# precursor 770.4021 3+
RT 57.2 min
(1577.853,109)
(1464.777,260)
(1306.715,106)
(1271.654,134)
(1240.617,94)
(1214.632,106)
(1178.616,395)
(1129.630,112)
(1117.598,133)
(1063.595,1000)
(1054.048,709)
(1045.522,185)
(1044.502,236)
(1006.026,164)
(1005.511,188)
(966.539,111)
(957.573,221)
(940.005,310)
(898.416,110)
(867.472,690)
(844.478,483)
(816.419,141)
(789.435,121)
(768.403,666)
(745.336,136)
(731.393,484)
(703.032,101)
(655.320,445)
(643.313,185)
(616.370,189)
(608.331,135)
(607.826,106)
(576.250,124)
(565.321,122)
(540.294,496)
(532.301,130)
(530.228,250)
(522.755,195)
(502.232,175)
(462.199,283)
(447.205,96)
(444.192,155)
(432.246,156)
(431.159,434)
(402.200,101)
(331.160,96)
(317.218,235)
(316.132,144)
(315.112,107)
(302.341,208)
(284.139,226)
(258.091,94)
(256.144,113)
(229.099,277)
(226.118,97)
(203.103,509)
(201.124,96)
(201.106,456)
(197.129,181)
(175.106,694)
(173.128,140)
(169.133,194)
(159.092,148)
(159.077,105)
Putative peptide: TTPMSDVLGTKDPVVLDFFAR [99%]
Cleavages seen: 13 of 20
Protein: Kinase/ CMGC GSK/ Serine/threonine protein kinase (QR46_2463, A0A132NU05)
Location: 271-291
Species: Giardia duodenalis
Stretches of unproven order: S5-V7, G9-T10, F18-R21
Peaks accounted for: int GT = 159.077; int PV-CO = 169.133; a2 = 175.106; int PV = 197.129; int PM-CO = 201.106; b2 = 203.103; int PM = 229.099; int PMS = 316.132; int GTKD = 402.200; int PMSD = 431.159; int PMSDV = 530.228; y9²⁺ = 532.301; y4 = 540.294; int PMSDVL = 643.313; y5 = 655.320; y19³⁺ = 703.032; y6 = 768.403; y14²⁺ = 789.435; y7 = 867.472; y17²⁺ = 940.005; y8 = 966.539; y18²⁺ = 1005.511; y19²⁺ = 1054.048; y9 = 1063.595; y10 = 1178.616; y11 = 1306.715; y13 = 1464.777; y14 = 1577.853

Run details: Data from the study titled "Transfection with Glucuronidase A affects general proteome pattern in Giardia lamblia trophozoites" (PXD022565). organism=Giardia duodenalis assemblage B. Experimental condition: strain: WBC6; material: trophozoites; genotype: wild type (untransfected); medium: modified TYI-S-33. enzyme=trypsin. Fragment spectra were generated by HCD and measured on Q Exactive HF.